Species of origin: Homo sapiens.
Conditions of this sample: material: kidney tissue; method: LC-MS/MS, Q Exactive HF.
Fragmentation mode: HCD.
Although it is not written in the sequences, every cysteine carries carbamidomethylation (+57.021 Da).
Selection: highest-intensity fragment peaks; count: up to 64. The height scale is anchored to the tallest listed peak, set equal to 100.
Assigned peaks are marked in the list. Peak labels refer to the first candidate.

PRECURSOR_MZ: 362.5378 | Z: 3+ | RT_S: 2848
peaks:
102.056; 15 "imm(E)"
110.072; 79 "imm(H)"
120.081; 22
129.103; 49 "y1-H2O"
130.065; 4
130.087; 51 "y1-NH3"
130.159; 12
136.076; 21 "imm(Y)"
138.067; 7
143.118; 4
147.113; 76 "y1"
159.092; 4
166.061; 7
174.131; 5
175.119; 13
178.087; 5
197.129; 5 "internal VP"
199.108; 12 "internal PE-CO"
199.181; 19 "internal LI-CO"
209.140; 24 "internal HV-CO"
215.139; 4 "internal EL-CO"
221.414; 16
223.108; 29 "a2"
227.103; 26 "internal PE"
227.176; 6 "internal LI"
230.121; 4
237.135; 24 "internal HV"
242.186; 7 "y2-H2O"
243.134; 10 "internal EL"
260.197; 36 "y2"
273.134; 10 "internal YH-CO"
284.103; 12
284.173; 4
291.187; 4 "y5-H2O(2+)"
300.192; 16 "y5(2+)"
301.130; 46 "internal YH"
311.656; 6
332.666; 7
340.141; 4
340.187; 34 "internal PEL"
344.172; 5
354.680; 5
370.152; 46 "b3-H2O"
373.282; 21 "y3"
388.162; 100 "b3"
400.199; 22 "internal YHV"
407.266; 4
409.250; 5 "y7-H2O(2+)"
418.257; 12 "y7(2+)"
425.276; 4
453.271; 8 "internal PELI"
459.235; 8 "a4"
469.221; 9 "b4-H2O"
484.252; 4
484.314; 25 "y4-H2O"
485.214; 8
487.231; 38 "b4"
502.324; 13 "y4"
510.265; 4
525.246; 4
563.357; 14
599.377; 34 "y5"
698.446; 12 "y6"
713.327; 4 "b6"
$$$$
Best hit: SYHVPELIK - very strong, 99%
Precursor error: -0.1 ppm | Share of listed intensity explained: 84% | Cleavages seen: 7 of 8 | Protein: Leucine-rich PPR motif-containing protein, mitochondrial (LRPPRC, P42704) | Position in protein: 632-640 | Protein's organism: Homo sapiens